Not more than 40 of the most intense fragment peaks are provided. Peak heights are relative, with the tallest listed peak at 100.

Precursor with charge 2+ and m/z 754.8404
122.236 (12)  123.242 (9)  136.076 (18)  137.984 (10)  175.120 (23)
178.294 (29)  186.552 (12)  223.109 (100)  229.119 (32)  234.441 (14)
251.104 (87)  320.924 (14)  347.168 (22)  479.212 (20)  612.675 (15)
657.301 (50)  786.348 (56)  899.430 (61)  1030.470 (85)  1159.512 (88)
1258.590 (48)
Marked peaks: 136.076 [immonium Y] | 175.120 [y1] | 223.109 [a2] | 229.119 [internal VE] | 251.104 [b2] | 347.168 [y3] | 479.212 [b4] | 657.301 [y5] | 786.348 [y6] | 899.430 [y7] | 1030.470 [y8] | 1159.512 [y9] | 1258.590 [y10]
Proposed sequence: SYVEMLEFYGDR
Confidence in the match: 99%
Other candidates: none
Modifications: none; Share of listed intensity explained: 86%; Cleavages seen: 8 of 11; From protein: TATA box-binding protein-associated factor RNA polymerase I subunit A (TAF1A, Q15573); Protein positions: 242-253

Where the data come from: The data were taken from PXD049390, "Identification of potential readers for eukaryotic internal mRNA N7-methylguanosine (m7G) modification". Species: Homo sapiens. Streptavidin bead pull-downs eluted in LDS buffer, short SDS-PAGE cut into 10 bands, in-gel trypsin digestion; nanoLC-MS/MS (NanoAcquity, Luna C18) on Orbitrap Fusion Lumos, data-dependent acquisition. Sample conditions: strain: HepG2; material: cell lysate; extract: biotinylated RNA probe streptavidin pull-down; fraction: gel band 05. Digest: trypsin. MS used: Orbitrap Fusion Lumos.